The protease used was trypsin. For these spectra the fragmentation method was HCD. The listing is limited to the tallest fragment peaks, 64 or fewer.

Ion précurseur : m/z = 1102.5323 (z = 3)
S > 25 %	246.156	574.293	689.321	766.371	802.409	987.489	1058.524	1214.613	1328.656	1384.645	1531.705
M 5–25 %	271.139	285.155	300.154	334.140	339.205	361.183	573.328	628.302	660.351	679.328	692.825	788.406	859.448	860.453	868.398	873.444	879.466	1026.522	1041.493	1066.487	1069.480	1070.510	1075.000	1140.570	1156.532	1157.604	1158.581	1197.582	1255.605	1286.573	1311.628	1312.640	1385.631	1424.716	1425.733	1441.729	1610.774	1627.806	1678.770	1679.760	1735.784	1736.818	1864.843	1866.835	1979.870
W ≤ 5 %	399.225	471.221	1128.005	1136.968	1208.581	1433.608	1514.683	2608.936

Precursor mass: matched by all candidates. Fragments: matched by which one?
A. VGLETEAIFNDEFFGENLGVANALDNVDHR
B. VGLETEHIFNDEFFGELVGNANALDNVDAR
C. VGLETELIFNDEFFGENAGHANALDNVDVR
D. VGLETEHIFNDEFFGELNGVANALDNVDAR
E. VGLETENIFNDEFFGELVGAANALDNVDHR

Candidate D: VGLETEHIFNDEFFGELNGVANALDNVDAR.

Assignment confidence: high
Matched peaks: y2 246.16; int. NGV 271.14; int. LNG 285.16; int. GLE 300.15; int. FGE 334.14; y3 361.18; b4 399.23; y5 574.29; b11^2 628.30; y6 689.32; b12^2 692.83; b7 766.37; y7 802.41; b15^2 868.40; y8 873.44; b8 879.47; y9 987.49; b9 1026.52; y10-17 1041.49; y10 1058.52; b19-17^2 1066.49; b19^2 1075.00; b10 1140.57; y11 1157.60; y12-17 1197.58; y12 1214.61; b11 1255.61; y13-17 1311.63; y13-17 isotope 1312.64; y13 1328.66; b12 1384.65; y14-17 1424.72; y14 1441.73; b13-17 1514.68; b13 1531.71; y16-17 1610.77; y16 1627.81; b14 1678.77; b14 isotope 1679.76; b15 1735.78; b16 1864.84